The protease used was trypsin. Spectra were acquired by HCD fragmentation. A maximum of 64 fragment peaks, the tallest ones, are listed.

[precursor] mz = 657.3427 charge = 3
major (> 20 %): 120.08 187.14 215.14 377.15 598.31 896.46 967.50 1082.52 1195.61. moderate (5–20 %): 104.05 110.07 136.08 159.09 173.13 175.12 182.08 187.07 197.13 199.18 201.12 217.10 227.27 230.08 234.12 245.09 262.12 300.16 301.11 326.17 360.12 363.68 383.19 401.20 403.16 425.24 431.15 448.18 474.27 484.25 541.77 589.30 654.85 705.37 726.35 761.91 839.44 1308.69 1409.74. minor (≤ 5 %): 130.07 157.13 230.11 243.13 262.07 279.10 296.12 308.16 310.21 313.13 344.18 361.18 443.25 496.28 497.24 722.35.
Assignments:
175.12	y1
361.18	y3
474.27	y4
589.30	y5
726.35	y6
363.68	y6^2
839.44	y7
896.46	y8
967.50	y9
484.25	y9^2
1082.52	y10
541.77	y10^2
1195.61	y11
598.31	y11^2
1308.69	y12
654.85	y12^2
1409.74	y13
705.37	y13^2
761.91	y14^2
262.12	b2
377.15	b3
448.18	b4
245.09	b2-NH3
360.12	b3-NH3
431.15	b4-NH3
234.12	a2
187.07	DA internal
187.14	IT-CO internal
197.13	IT-H2O internal
215.14	IT internal
230.08	ND internal
300.16	DAI internal
301.11	NDA internal
401.20	DAIT internal
443.25	TLID internal
110.07	imm(H)
120.08	imm(F)
Rank 1: FNDAITLIDAGLHDLADR, 90%
Modified residues: none
Elemental formula: C86H136N24O29
Cleavages seen: 15 of 17
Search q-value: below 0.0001
Order not shown by the fragments: F1-N2, A16-D17